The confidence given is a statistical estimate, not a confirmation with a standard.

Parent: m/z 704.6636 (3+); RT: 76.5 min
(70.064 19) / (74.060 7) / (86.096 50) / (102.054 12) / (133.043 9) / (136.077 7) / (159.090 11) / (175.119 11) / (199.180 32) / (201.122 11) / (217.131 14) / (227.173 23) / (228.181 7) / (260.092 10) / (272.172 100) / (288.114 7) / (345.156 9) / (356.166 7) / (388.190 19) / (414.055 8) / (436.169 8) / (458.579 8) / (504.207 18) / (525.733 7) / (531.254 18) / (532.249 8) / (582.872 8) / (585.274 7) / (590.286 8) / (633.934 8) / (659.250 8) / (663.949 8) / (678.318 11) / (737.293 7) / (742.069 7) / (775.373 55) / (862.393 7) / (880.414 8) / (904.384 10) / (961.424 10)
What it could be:
  LIC(cam)DVFNTSTGEPFSGDPR, probability 90%
Elemental formula: C91H138N24O32S; Monoisotopic mass: 2110.9630 Da; Share of listed intensity explained: 66%; Bonds covered: 7 of 18; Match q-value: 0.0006; Measured neutral mass: 2110.969 Da; Stretches of unproven order: C3-T10, G11-E12, S15-D17
Labelled peaks: 175.119 = y1 +R | 272.172 = y2 +P | 531.254 = y5 +SGD | 678.318 = y6 +F | 775.373 = y7 +P | 388.190 = y7++ | 961.424 = y9 +GE | 227.173 = b2 +LI | 199.180 = a2 | 504.207 = PFSGD internal | 70.064 = immonium P | 74.060 = immonium T | 86.096 = immonium L/I | 102.054 = immonium E | 133.043 = immonium C(cam)

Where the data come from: This one is from Haloferax mediterranei ATCC 33500. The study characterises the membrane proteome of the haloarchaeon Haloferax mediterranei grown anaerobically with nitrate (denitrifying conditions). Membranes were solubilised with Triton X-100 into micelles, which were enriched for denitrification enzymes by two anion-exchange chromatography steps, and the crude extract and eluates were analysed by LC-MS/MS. The sample: strain: R-4 (ATCC 33500); material: membrane fraction (detergent micelles); genotype: wild type; treatment: anaerobic with 50 mM nitrate (denitrifying); time: 6 days anaerobic incubation; medium: 20% salt water with 0.5% yeast extract; extract: Triton X-100 solubilised membrane proteins; method: reversed-phase peptide LC, positive ESI QTOF, Auto MS/MS. Cleaved with trypsin. The experiment used CID for fragmentation.